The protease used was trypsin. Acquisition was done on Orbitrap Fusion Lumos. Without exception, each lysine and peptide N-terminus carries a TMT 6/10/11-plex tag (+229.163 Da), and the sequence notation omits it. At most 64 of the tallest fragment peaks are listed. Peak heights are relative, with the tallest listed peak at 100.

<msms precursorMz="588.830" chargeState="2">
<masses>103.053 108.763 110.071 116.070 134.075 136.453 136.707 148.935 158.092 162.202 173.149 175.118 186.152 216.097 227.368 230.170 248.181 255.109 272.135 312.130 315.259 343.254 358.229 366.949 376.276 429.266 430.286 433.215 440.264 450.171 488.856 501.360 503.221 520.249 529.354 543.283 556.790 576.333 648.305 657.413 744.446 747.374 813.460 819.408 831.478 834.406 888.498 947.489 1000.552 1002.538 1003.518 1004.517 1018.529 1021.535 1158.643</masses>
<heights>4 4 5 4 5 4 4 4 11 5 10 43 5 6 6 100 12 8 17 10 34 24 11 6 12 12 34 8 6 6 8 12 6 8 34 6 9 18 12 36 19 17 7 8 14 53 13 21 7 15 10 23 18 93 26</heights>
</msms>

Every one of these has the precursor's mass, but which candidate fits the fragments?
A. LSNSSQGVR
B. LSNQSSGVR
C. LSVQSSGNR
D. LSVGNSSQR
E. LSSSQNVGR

It is C, LSVQSSGNR. Ion types: b and y; matched: 6 for A, 6 for B, 14 for C, 8 for D and 6 for E.

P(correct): 0.99
Ions assigned:
175.118  y1
433.215  y4
520.249  y5
648.305  y6
747.374  y7
834.406  y8
343.254  b1
430.286  b2
529.354  b3
657.413  b4
744.446  b5
831.478  b6
888.498  b7
1002.538  b8
158.092  y1-NH3
272.135  y2-NH3
503.221  y5-NH3
813.460  b6-H2O
315.259  a1
501.360  a3
216.097  int(QS)
230.170  whole tag